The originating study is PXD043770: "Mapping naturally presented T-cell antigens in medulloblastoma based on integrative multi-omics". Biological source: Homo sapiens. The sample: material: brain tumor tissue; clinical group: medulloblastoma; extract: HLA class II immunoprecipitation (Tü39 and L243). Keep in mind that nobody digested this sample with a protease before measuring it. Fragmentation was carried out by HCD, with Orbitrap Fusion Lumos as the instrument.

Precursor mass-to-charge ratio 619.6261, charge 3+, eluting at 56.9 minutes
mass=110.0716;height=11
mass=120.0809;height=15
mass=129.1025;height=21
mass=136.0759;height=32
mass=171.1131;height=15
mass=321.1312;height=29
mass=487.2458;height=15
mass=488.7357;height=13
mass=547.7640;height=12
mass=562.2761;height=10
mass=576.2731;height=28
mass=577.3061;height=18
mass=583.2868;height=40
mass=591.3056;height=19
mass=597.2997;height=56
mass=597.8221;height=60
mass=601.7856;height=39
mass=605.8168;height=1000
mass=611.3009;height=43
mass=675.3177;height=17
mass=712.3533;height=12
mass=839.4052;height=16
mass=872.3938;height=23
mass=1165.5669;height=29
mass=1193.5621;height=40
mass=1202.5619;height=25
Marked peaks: 110.0716 -> imm. H, 120.0809 -> imm. F, 136.0759 -> imm. Y, 171.1131 -> b2+, 488.7357 -> y8++, 601.7856 -> y10++, 675.3177 -> y11++, 839.4052 -> y7+, 872.3938 -> y15++, 1202.5619 -> y10+
Call: IGSSYFPEHGYFRAPE (0.90)
Bond coverage: 6 of 15
Neutral mass: 1855.856 Da
Residues whose order the peaks leave open: S3-Y5, P7-E8, G10-E16